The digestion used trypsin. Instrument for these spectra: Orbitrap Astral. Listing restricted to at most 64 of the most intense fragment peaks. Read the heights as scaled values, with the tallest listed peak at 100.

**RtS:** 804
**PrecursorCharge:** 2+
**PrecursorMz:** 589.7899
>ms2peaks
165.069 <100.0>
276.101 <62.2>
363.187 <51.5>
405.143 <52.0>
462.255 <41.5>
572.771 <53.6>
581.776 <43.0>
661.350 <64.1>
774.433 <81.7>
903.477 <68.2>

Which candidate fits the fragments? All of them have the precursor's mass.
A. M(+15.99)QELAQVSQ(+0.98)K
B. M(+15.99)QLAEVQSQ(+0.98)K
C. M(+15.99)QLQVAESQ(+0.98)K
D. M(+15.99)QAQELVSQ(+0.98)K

Final answer: A, M(+15.99)QELAQVSQ(+0.98)K. Series b and y, matched ions: 7 for A, 3 for B, 3 for C and 4 for D.

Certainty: 0.95
Labelled peaks: y7 774.433, y8 903.477, y6 661.350, b2 276.101, b3 405.143, y3 363.187, y4 462.255